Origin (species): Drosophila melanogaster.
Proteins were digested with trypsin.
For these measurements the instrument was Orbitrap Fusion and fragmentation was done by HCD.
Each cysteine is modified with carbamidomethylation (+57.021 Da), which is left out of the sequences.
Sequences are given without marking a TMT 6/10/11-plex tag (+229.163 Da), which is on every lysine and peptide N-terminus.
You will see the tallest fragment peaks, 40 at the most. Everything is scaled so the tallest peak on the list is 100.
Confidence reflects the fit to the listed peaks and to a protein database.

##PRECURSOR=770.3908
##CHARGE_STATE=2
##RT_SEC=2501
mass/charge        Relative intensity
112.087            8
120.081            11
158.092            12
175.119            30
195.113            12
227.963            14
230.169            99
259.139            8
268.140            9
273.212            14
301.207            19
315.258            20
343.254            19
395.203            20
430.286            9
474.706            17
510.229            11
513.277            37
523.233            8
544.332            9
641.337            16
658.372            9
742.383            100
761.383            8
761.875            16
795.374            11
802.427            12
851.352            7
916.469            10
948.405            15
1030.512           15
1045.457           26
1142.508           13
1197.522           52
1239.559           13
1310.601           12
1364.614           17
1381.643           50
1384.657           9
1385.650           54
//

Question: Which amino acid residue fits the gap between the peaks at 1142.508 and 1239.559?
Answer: A residue mass of 97.053, that of proline (P), matches the observed gap of 97.051.

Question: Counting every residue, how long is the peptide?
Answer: It contains 12 residues.

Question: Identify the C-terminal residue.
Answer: R (arginine).

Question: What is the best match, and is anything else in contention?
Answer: APPPPPEDDGYR
Reliability: 90%

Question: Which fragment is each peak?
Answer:
y1	175.119
y3	395.203
y4	510.229
y7	851.352
y8	948.405
y8++	474.706
y9	1045.457
y9++	523.233
y10	1142.508
y11	1239.559
b1	301.207
y1-NH3	158.092
a1	273.212
p-H2O++	761.383
p-NH3++	761.875
immonium R-NH3	112.087
cleaved tag	230.169

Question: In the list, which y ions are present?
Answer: y1, y3, y4, y7, y8, y9, y10 and y11.

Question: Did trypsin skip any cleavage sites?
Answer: Count: 0.

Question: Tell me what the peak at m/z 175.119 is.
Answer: Assignment for m/z 175.119: y1, i.e. the last residue (R), charge 1+.

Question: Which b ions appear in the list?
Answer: b1.